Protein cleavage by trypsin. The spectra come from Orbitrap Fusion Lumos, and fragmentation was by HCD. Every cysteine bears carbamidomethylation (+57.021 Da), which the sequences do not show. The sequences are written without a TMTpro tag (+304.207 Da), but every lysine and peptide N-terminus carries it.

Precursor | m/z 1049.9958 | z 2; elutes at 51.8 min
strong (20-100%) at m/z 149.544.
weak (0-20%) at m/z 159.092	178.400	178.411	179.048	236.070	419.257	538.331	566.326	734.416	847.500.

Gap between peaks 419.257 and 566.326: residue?
That is a gap of 147.069, so it matches phenylalanine (F) (residue mass 147.068).

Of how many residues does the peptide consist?
Residue count: 18.

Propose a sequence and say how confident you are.
NFPAIGGTGPTSDTGWGC [90%]

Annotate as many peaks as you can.
m/z 159.092: Imm-W
m/z 179.048: y_1
m/z 236.070: y_2
m/z 419.257: b_1
m/z 538.331: a_2
m/z 566.326: b_2
m/z 734.416: b_4
m/z 847.500: b_5

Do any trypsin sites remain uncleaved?
Zero.

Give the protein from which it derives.
Cysteine protease ATG4B (ATG4B, Q9Y4P1), residues 57 to 74.